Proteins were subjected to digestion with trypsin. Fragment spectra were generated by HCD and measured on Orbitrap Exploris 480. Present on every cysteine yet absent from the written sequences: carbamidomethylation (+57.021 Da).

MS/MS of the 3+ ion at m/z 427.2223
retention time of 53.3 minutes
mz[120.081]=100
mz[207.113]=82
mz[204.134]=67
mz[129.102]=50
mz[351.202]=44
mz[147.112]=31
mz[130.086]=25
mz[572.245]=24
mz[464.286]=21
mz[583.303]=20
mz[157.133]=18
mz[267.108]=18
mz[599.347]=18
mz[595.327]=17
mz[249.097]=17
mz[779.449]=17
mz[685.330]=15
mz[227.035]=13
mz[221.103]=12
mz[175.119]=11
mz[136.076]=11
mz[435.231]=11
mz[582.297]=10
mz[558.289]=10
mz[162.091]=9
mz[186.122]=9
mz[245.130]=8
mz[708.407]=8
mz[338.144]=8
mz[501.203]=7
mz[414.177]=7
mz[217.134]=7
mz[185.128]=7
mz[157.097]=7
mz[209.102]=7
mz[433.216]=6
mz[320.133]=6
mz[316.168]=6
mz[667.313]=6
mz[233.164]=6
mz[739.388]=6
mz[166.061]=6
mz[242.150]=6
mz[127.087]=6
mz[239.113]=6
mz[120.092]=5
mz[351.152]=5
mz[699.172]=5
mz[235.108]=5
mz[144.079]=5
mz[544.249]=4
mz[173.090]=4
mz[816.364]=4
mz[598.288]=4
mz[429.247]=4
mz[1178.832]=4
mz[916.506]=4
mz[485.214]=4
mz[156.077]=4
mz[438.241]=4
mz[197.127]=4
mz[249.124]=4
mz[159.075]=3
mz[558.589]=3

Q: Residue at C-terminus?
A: It is lysine (K).

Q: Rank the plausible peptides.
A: SFEHALMLFGK, very strong

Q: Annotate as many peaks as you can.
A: 147.112 = y1 | 204.134 = y2 | 351.202 = y3 | 464.286 = y4 | 595.327 = y5 | 708.407 = y6 | 779.449 = y7 | 916.506 = y8 | 235.108 = b2 | 501.203 = b4 | 572.245 = b5 | 685.330 = b6 | 816.364 = b7 | 129.102 = y1-H2O | 130.086 = y1-NH3 | 186.122 = y2-H2O | 667.313 = b6-H2O | 207.113 = a2 | 544.249 = a5 | 157.133 = int AL-CO | 185.128 = int AL | 209.102 = int HA | 239.113 = int EH-CO | 245.130 = int LM | 249.097 = int EH-H2O | 267.108 = int EH | 316.168 = int ALM | 320.133 = int EHA-H2O | 338.144 = int EHA | 414.177 = int FEH | 485.214 = int FEHA | 120.081 = immonium F